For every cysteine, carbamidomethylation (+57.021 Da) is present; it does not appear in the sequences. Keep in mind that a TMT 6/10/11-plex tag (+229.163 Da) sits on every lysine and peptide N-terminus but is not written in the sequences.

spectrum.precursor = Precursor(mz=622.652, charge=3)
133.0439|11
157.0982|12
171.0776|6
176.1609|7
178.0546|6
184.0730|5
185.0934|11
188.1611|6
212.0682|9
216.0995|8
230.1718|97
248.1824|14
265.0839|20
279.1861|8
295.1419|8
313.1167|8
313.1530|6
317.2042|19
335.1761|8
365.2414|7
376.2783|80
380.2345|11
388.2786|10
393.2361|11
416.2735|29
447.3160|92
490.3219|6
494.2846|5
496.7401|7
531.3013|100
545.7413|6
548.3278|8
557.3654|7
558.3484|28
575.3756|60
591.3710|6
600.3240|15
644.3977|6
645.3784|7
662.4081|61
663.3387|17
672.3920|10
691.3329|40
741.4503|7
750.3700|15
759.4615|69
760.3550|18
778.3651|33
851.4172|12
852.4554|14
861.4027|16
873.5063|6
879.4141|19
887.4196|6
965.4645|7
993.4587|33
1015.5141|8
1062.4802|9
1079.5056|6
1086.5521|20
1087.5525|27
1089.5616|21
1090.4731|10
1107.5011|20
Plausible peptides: {"SVDCSTNNPSQAK": "99%"}
Calculated monoisotopic mass: 1864.9355 Da
Explained intensity: 78%
Cleavages seen: 12 of 12
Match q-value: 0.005
Protein's organism: Homo sapiens
Cleavage: one end was not made by the enzyme
Order taken from the database: none
Fragment matches: 133.0439 [imm. C(cam)], 157.0982 [int(PS-CO)], 185.0934 [int(PS)], 216.0995 [int(TN)], 230.1718 [tag ion], 295.1419 [int(PSQ-H2O)], 313.1530 [int(PSQ)], 317.2042 [b1], 376.2783 [y1], 380.2345 [y5++], 388.2786 [a2], 416.2735 [b2], 447.3160 [y2], 531.3013 [b3], 557.3654 [y3-H2O], 558.3484 [y3-NH3], 575.3756 [y3], 644.3977 [y4-H2O], 645.3784 [y4-NH3], 662.4081 [y4], 663.3387 [a4], 691.3329 [b4], 741.4503 [y5-H2O], 750.3700 [a5], 759.4615 [y5], 760.3550 [b5-H2O], 778.3651 [b5], 851.4172 [a6], 861.4027 [b6-H2O], 873.5063 [y6], 879.4141 [b6], 965.4645 [a7], 993.4587 [b7], 1079.5056 [a8], 1090.4731 [b8-NH3], 1107.5011 [b8]

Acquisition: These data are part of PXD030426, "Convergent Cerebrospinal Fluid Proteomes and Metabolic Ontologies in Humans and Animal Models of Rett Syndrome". Species in the dataset: Homo sapiens and Rattus norvegicus. Enzyme: trypsin. Instrument: Orbitrap Fusion Lumos (fragmentation by HCD).